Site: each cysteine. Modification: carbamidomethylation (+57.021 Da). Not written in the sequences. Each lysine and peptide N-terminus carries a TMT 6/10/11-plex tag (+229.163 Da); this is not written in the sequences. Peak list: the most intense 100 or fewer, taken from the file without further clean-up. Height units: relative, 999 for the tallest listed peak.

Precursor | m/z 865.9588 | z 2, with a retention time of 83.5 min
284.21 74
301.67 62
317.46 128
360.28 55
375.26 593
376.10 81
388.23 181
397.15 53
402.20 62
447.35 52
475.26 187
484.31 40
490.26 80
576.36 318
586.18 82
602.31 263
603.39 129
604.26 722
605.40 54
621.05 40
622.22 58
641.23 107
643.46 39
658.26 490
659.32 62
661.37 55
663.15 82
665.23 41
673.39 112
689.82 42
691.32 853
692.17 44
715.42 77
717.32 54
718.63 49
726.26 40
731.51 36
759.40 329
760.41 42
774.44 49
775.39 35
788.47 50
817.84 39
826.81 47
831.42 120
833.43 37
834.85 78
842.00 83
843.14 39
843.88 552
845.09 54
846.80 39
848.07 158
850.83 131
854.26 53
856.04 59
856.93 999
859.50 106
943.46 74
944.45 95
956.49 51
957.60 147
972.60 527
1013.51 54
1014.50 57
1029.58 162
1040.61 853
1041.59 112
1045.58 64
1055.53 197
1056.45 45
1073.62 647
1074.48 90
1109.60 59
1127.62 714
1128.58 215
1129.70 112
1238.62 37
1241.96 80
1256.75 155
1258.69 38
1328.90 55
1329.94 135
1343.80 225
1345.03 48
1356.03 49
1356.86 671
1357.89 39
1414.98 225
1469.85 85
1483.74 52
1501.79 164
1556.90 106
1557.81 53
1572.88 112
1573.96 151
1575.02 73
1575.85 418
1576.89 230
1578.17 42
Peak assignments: 360.28 a2 | 375.26 y3 | 376.10 y3 13C | 388.23 b2 | 447.35 a3 | 475.26 b3 | 490.26 y4 | 576.36 a4 | 586.18 b4-H2O | 604.26 b4 | 605.40 b4 13C | 658.26 y6 | 659.32 y6 13C | 673.39 b5-H2O | 691.32 b5 | 692.17 b5 13C | 759.40 y7 | 788.47 b6 | 831.42 a7 | 856.93 precursor-H2O++ | 859.50 b7 | 943.46 y9 | 972.60 b8 | 1040.61 y10 | 1041.59 y10 13C | 1045.58 a9 | 1055.53 b9-H2O | 1056.45 b9-H2O 13C | 1073.62 b9 | 1074.48 b9 13C | 1109.60 y11-H2O | 1127.62 y11 | 1128.58 y11 13C | 1238.62 y12-H2O | 1256.75 y12 | 1343.80 y13 | 1356.86 b12 | 1357.89 b12 13C | 1469.85 b13 | 1556.90 b14 | 1557.81 b14 13C
Candidates, best first:
* SASESPALTPADLSR (prob. 99%)
Mass error: -1.1 ppm; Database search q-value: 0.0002; Neutral mass: 1729.903 Da; Stretches of unproven order: S1-A2, P10-A11

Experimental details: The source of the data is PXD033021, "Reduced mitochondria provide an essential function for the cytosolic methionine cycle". Sampled organism(s): Paratrimastix pyriformis. Conditions of this sample: material: cells; tmt channels: differential centrifugation subcellular fractions (LOPIT). Protein cleavage by trypsin. Recorded with CID fragmentation (instrument: Orbitrap Fusion). The fragment scans are low resolution (about ±0.5 m/z).